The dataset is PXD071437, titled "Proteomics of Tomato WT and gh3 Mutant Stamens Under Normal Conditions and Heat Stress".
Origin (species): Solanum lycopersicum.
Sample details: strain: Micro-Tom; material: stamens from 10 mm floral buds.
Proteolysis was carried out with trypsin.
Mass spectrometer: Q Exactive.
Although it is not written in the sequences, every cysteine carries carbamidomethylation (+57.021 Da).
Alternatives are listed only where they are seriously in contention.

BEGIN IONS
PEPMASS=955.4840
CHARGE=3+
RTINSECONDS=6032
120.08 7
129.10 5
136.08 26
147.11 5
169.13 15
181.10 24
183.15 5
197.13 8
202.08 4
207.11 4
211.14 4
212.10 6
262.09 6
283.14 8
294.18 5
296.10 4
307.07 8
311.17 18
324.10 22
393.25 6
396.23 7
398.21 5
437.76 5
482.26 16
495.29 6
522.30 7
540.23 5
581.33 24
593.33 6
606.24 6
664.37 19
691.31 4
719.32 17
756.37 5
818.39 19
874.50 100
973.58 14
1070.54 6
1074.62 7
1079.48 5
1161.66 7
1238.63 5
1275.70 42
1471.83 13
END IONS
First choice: YCPNALVNM[Oxidation]ISNPVNSTVPIAAEVFK [confident]
Formula: C127H202N32O39S2
Theoretical neutral mass: 2863.4248 Da
Precursor mass error: +1.9 ppm
Intensity explained: 86%
Bond coverage: 17 of 25
Residues the ladder does not order: Y1-C2, P3-A5, N8-M9, I10-N12, P13-V14, P19-I20
Peaks accounted for: 120.08: Imm-F | 129.10: y1-H2O | 136.08: Imm-Y | 147.11: y1 | 183.15: internal PI-CO | 197.13: y3²⁺ | 202.08: internal SN | 211.14: internal PI | 212.10: internal PN | 262.09: internal NM[Oxidation] | 283.14: internal PNA | 294.18: y2 | 296.10: a2 | 311.17: internal NPV | 324.10: b2 | 393.25: y3 | 396.23: internal PNAL | 398.21: internal SNPV | 437.76: y8²⁺ | 482.26: internal PIAAE | 495.29: internal PNALV | 522.30: y4 | 581.33: y11²⁺ | 593.33: y5 | 606.24: b5 | 664.37: y6 | 719.32: b6 | 818.39: b7 | 874.50: y8 | 973.58: y9 | 1074.62: y10 | 1079.48: b9 | 1161.66: y11 | 1275.70: y12 | 1471.83: y14